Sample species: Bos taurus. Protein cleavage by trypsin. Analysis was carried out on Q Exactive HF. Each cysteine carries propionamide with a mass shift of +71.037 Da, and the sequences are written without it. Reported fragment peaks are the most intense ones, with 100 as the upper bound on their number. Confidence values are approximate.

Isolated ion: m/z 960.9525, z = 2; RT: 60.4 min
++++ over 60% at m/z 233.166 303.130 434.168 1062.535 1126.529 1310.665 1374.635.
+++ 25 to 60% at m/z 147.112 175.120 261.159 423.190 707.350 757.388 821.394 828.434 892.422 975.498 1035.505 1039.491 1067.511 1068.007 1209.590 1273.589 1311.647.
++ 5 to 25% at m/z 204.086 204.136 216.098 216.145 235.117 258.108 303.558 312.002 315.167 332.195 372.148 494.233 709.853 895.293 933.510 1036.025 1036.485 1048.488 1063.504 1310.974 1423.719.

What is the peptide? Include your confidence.
SSQMITFSFANGGVATM[Oxidation]R
Estimated probability: 99%

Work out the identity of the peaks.
175.120 y_1 | 303.130 b_3 | 434.168 b_4 | 494.233 y_4 | 707.350 y_7 | 757.388 y_8-CH4SO | 821.394 y_8 | 892.422 y_9 | 975.498 y_10-CH4SO | 1039.491 y_10 | 1126.529 y_11 | 1209.590 y_12-CH4SO | 1273.589 y_12 | 1374.635 y_13 | 1423.719 y_14-CH4SO

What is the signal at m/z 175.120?
That's y_1 at m/z 175.120, in other words the last residue (R), charge 1+.

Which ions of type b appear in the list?
b3 and b4.